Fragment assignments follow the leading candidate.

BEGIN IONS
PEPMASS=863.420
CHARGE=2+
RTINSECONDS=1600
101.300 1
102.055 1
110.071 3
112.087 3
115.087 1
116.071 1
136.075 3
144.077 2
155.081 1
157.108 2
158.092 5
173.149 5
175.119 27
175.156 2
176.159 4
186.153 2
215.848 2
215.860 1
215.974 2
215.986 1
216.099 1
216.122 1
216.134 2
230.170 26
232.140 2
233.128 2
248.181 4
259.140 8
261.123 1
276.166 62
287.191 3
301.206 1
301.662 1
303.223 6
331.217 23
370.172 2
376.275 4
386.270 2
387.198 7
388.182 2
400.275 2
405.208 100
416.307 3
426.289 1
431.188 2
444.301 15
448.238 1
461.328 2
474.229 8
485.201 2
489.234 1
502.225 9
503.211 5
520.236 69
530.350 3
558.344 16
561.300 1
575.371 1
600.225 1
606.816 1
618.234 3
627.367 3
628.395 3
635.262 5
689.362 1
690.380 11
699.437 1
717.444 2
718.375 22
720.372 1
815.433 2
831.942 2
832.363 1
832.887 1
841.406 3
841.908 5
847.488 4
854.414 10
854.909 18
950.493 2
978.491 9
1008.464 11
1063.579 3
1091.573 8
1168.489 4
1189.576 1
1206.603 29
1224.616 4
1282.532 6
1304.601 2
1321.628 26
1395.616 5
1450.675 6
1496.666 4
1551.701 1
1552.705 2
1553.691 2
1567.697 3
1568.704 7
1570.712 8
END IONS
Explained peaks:
  175.119 y1 +R
  276.166 y2 +T
  405.208 y3 +E
  520.236 y4 +N(+0.98)
  635.262 y5 +D
  1008.464 y8 +PYI
  1168.489 y9 +C(+57.02)
  1282.532 y10 +N
  1395.616 y11 +L
  331.217 b1 +(+229.16)-T
  444.301 b2 +L
  558.344 b3 +N
  718.375 b4 +C(+57.02)
  815.433 b5 +P
  978.491 b6 +Y
  1091.573 b7 +I
  1206.603 b8 +D
  1321.628 b9 +N(+0.98)
  1450.675 b10 +E
  157.108 y1-H2O
  158.092 y1-NH3
  259.140 y2-NH3
  387.198 y3-H2O
  388.182 y3-NH3
  502.225 y4-H2O
  503.211 y4-NH3
  618.234 y5-NH3
  426.289 b2-H2O
  1189.576 b8-NH3
  1304.601 b9-NH3
  303.223 a1
  416.307 a2
  530.350 a3
  690.380 a4
  950.493 a6
  1063.579 a7
  854.414 parent-H2O(2+)
  854.909 parent-NH3(2+)
  233.128 internal-PY-CO
  261.123 internal-PY
  489.234 internal-PYID
  102.055 E immonium
  112.087 R-NH3 immonium
  136.075 Y immonium
  230.170 tag ion
Peptide: (+229.16)-TLNC(+57.02)PYIDN(+0.98)ETR - almost certain, 99%
Modifications: a TMT 6/10/11-plex tag on the N-terminus, carbamidomethylation on C4 and deamidation on N9 | Chemical formula: C70[13C]4H117N18[15N]O26S | Calculated mass: 1724.8242 Da | Bonds covered: 11 of 11 | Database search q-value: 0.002 | Neutral mass: 1724.825 Da | Residues whose order the peaks leave open: none

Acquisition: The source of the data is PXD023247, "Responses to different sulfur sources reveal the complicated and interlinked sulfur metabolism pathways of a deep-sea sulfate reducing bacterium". The origin of the sample is Oceanidesulfovibrio marinus. The sample: run type: fraction series; strain: CS1; material: cells. Digestion was done with trypsin. These are HCD spectra acquired on Q Exactive Plus.